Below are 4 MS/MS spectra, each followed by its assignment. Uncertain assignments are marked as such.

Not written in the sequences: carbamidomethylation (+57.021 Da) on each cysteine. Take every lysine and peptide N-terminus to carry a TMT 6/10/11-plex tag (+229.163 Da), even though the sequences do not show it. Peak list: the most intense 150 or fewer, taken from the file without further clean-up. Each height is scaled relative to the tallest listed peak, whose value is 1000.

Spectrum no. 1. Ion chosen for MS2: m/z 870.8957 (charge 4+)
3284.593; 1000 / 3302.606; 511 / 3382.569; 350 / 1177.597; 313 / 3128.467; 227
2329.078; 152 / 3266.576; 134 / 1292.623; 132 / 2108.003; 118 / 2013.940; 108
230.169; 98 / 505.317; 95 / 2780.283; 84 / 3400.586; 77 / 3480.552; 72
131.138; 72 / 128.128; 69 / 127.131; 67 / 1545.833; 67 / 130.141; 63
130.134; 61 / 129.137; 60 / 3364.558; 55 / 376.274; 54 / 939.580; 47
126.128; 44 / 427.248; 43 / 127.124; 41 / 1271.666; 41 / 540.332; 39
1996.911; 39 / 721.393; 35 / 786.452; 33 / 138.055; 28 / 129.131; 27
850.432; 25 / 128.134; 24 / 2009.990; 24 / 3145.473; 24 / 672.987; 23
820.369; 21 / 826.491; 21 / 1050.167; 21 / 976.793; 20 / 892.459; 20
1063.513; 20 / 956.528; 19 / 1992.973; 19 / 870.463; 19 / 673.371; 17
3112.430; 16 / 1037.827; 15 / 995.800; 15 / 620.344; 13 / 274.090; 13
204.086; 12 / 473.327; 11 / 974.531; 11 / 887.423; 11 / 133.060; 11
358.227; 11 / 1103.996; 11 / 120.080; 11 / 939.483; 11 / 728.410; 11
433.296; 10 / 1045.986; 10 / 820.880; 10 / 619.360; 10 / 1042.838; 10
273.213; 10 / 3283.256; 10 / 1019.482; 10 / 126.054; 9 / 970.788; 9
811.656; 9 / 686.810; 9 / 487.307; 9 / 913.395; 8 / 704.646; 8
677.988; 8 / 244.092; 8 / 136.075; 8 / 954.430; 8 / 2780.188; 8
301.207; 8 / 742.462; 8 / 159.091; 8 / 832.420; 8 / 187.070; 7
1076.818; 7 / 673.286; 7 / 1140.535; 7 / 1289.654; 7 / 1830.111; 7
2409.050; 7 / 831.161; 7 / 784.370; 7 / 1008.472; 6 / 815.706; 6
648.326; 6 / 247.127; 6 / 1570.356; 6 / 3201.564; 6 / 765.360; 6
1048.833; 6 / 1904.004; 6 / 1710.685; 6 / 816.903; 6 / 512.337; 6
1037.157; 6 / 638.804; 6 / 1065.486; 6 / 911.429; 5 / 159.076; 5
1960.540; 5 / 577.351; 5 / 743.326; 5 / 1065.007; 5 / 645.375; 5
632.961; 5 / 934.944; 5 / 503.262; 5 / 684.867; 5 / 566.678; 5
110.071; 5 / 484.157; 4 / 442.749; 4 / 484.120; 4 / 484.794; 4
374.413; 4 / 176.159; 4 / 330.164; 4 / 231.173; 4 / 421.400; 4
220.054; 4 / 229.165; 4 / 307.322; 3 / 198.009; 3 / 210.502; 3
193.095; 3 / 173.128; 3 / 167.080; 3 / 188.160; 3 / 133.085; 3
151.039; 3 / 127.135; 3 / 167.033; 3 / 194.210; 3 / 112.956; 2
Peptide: AGS(+79.97)ISTLDSLDFARYS(+79.97)DDGNRETDEK
Probability correct: 85%
Competing matches: AGSIS(+79.97)TLDSLDFARYS(+79.97)DDGNRETDEK (5%)
Localization is not certain.
PTMs: phosphorylation on S3 and phosphorylation on S16
Residues the ladder does not order: S3-D11, F12-D17, G19-R21
Fragment assignments under the best match:
m/z 376.274: y1 +K
m/z 505.317: y2 +E
m/z 620.344: y3 +D
m/z 721.393: y4 +T
m/z 850.432: y5 +E
m/z 1177.597: y8 +GNR
m/z 1292.623: y9 +D
m/z 704.646: y15+++
m/z 301.207: b1 +A
m/z 358.227: b2 +G
m/z 487.307: y2-H2O
m/z 832.420: y5-H2O
m/z 820.369: y12-H3PO4++
m/z 2013.940: y15-H3PO4
m/z 2329.078: y18-H3PO4
m/z 2409.050: y18-H2O
m/z 427.248: b3-H3PO4
m/z 540.332: b4-H3PO4
m/z 728.410: b6-H3PO4
m/z 956.528: b8-H3PO4
m/z 1271.666: b11-H3PO4
m/z 1045.986: b17-H3PO4++
m/z 273.213: a1
m/z 3480.552: p
m/z 330.164: TLD internal
m/z 120.080: F immonium
m/z 136.075: Y immonium
m/z 230.169: tag ion
m/z 126.128: tag reporter
m/z 127.124: tag reporter
m/z 127.131: tag reporter
m/z 127.135: tag reporter
m/z 128.128: tag reporter
m/z 128.134: tag reporter
m/z 129.131: tag reporter
m/z 129.137: tag reporter
m/z 130.134: tag reporter
m/z 130.141: tag reporter
m/z 131.138: tag reporter
m/z 231.173: tag ion iso1

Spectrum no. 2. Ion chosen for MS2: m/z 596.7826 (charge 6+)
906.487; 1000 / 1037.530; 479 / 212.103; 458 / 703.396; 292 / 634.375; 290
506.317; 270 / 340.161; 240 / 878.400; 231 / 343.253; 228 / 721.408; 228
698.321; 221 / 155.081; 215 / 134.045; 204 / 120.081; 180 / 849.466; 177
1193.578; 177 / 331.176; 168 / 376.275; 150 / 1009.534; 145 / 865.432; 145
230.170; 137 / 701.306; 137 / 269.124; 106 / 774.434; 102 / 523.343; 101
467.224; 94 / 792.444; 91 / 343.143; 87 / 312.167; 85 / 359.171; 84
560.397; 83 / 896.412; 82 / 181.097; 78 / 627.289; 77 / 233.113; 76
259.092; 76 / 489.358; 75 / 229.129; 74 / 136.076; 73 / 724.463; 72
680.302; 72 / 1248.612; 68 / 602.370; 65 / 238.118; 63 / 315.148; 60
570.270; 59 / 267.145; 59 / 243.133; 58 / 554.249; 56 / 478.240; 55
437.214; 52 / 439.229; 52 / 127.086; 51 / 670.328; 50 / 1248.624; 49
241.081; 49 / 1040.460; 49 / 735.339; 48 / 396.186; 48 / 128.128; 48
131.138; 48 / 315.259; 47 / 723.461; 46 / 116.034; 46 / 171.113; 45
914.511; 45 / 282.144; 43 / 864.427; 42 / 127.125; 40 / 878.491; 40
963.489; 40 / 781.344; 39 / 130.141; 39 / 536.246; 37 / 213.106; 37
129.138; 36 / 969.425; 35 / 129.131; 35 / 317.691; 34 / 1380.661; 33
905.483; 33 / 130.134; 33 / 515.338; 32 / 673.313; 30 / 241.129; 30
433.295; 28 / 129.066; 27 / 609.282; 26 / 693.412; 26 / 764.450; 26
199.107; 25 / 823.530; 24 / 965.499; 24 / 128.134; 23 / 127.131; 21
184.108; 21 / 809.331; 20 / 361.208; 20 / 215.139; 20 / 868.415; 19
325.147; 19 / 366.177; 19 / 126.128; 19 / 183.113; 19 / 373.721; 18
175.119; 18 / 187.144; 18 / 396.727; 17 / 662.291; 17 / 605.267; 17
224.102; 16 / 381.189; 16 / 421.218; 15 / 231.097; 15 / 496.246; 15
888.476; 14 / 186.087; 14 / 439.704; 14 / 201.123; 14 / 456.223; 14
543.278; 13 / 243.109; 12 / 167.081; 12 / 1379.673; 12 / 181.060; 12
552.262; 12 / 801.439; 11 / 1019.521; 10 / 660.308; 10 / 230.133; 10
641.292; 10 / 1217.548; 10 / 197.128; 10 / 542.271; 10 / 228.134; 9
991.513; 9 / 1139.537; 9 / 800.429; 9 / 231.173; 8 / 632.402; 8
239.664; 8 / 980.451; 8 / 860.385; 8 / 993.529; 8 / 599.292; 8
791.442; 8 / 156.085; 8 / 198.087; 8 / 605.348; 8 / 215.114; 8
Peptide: LYQSAGGMPGGMPGGFPGGGAPPSGGASSGPTIEEVD
Probability correct: 90%
PTMs: only the fixed ones
Residues the ladder does not order: P9-G11, P13-E35
Fragment assignments:
m/z 134.045: y1 +D
m/z 233.113: y2 +V
m/z 343.253: b1 +L
m/z 506.317: b2 +Y
m/z 634.375: b3 +Q
m/z 721.408: b4 +S
m/z 792.444: b5 +A
m/z 849.466: b6 +G
m/z 906.487: b7 +G
m/z 1037.530: b8 +M
m/z 1248.624: b11 +PGG
m/z 1379.673: b12 +M
m/z 116.034: y1-H2O
m/z 703.396: b4-H2O
m/z 774.434: b5-H2O
m/z 888.476: b7-H2O
m/z 1019.521: b8-H2O
m/z 315.259: a1
m/z 693.412: a4
m/z 764.450: a5
m/z 878.491: a7
m/z 1009.534: a8
m/z 127.086: PG-CO internal
m/z 129.066: AG internal
m/z 155.081: PG internal
m/z 171.113: PT-CO internal
m/z 181.097: PT-H2O internal
m/z 186.087: AGG internal
m/z 187.144: TI-CO internal
m/z 197.128: TI-H2O internal
m/z 199.107: PT internal
m/z 212.103: PGG internal
m/z 215.139: TI internal
m/z 231.097: EE-CO internal
m/z 241.081: EE-H2O internal
m/z 243.109: GGGA internal
m/z 243.133: IE internal
m/z 259.092: EE internal
m/z 269.124: PGGG internal
m/z 282.144: PPS internal
m/z 340.161: PGGGA internal
m/z 343.143: GGMP internal
m/z 359.171: PGGF internal
m/z 396.186: PPSGG internal
m/z 437.214: PGGGAP internal
m/z 456.223: PGGFP internal
m/z 467.224: PPSGGA internal
m/z 120.081: F immonium
m/z 136.076: Y immonium
m/z 230.170: tag ion
m/z 126.128: tag reporter
m/z 127.125: tag reporter
m/z 127.131: tag reporter
m/z 128.128: tag reporter
m/z 128.134: tag reporter
m/z 129.131: tag reporter
m/z 129.138: tag reporter
m/z 130.134: tag reporter
m/z 130.141: tag reporter
m/z 131.138: tag reporter
m/z 156.085: PG internal iso1
m/z 213.106: PGG internal iso1
m/z 231.173: tag ion iso1

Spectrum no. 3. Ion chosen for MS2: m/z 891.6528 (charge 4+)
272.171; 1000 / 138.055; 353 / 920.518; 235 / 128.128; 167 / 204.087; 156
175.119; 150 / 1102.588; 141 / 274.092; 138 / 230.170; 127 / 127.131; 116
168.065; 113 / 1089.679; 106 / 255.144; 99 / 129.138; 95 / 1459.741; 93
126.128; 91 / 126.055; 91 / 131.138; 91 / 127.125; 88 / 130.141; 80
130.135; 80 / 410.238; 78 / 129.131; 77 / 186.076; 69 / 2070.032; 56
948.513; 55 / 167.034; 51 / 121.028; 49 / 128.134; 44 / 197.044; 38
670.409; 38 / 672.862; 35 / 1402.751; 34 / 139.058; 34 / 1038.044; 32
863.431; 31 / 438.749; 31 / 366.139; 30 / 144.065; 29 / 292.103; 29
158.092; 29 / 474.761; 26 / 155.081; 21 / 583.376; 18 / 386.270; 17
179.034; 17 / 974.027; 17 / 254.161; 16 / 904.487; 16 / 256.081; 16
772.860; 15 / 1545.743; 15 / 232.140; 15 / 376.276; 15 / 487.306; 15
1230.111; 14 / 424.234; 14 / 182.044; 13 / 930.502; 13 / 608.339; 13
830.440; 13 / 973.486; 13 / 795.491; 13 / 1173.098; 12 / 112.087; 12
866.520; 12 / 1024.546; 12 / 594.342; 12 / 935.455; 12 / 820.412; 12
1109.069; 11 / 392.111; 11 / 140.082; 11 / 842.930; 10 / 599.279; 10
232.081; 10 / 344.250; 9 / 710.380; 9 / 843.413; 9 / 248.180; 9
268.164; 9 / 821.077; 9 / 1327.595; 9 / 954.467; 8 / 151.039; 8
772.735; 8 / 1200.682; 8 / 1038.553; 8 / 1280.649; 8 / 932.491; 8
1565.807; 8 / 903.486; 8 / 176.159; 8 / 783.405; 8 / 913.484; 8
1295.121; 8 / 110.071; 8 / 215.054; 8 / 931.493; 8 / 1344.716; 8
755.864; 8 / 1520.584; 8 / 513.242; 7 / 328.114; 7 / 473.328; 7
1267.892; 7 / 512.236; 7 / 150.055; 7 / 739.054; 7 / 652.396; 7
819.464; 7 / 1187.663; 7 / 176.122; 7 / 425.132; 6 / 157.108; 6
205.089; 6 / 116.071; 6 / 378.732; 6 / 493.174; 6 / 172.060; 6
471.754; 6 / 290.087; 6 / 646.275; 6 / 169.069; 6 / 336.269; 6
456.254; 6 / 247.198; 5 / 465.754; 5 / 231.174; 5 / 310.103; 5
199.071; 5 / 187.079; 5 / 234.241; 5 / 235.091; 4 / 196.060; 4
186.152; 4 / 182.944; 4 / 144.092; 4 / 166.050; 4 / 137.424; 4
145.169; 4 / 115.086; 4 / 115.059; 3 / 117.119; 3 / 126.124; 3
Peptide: RLTSCTPGLEDEKEAS(+79.97)ENETDM(+15.99)EDPR
Probability correct: 50%
Competing matches: RLTSCTPGLEDEKEASENET(+79.97)DM(+15.99)EDPR (40%)
Localization is not certain.
Fragment assignments under the best match:
m/z 175.119: y1 +R
m/z 272.171: y2 +P
m/z 386.270: b1 +R
m/z 424.234: b5++
m/z 948.513: b6 +T
m/z 474.761: b6++
m/z 1102.588: b8 +PG
m/z 608.339: b9++ +L
m/z 1344.716: b10 +E
m/z 672.862: b10++
m/z 1459.741: b11 +D
m/z 1038.044: b14++ +EKE
m/z 157.108: y1-H2O
m/z 158.092: y1-NH3
m/z 254.161: y2-H2O
m/z 255.144: y2-NH3
m/z 599.279: y5-CH4SO
m/z 1520.584: y13-H3PO4
m/z 583.376: b3-NH3
m/z 670.409: b4-NH3
m/z 830.440: b5-NH3
m/z 930.502: b6-H2O
m/z 931.493: b6-NH3
m/z 465.754: b6-H2O++
m/z 920.518: a6
m/z 155.081: PG internal
m/z 268.164: PGL internal
m/z 392.111: DM(+15.99)E internal
m/z 487.306: EK internal
m/z 512.236: PGLED internal
m/z 112.087: R-NH3 immonium
m/z 230.170: tag ion
m/z 126.124: tag reporter
m/z 126.128: tag reporter
m/z 127.125: tag reporter
m/z 127.131: tag reporter
m/z 128.128: tag reporter
m/z 128.134: tag reporter
m/z 129.131: tag reporter
m/z 129.138: tag reporter
m/z 130.135: tag reporter
m/z 130.141: tag reporter
m/z 131.138: tag reporter
m/z 176.122: y1 iso1
m/z 231.174: tag ion iso1
m/z 932.491: b6-NH3 iso1
m/z 1038.553: b14++ iso1

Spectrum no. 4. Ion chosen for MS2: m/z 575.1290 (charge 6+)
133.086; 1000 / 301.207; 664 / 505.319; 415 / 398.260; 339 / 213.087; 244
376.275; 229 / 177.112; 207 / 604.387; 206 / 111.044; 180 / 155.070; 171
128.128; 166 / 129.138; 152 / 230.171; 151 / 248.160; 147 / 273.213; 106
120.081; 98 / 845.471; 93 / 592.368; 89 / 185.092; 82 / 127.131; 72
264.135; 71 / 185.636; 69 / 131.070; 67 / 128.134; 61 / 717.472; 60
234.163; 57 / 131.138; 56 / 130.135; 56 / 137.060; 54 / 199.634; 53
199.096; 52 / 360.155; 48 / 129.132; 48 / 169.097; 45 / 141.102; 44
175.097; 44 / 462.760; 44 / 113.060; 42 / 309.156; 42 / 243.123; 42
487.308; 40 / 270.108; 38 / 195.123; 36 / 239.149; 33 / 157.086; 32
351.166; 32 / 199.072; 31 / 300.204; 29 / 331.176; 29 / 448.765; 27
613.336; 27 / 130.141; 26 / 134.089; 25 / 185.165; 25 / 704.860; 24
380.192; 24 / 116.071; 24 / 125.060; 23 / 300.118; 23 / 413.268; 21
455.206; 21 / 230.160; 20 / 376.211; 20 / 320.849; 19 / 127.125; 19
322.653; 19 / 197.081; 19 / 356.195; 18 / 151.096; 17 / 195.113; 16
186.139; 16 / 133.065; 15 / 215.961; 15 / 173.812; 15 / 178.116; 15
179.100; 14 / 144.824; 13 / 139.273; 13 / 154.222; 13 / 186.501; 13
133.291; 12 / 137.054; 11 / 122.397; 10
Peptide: APPPPSS(+79.97)PPPGGAPDGSEPSPDFPALLVEK
Probability correct: 60%
Competing matches: APPPPS(+79.97)SPPPGGAPDGSEPSPDFPALLVEK (15%); APPPPSSPPPGGAPDGSEPS(+79.97)PDFPALLVEK (10%)
Localization is not certain.
Fragment assignments under the best match:
m/z 376.275: y1 +K
m/z 505.319: y2 +E
m/z 604.387: y3 +V
m/z 717.472: y4 +L
m/z 301.207: b1 +A
m/z 398.260: b2 +P
m/z 592.368: b4 +PP
m/z 487.308: y2-H2O
m/z 845.471: b7-H3PO4
m/z 273.213: a1
m/z 270.108: PDG internal
m/z 300.118: SPD internal
m/z 309.156: PPGG internal
m/z 360.155: PDF internal
m/z 380.192: PPGGA internal
m/z 120.081: F immonium
m/z 230.171: tag ion
m/z 127.125: tag reporter
m/z 127.131: tag reporter
m/z 128.128: tag reporter
m/z 128.134: tag reporter
m/z 129.132: tag reporter
m/z 129.138: tag reporter
m/z 130.135: tag reporter
m/z 130.141: tag reporter
m/z 131.138: tag reporter

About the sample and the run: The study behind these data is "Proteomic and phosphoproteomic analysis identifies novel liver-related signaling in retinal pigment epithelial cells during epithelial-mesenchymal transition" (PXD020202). The sample was sourced from Homo sapiens. The enzyme used for digestion was trypsin. Instrument used: Q Exactive. Note that fragments of known charge are reported as if singly charged.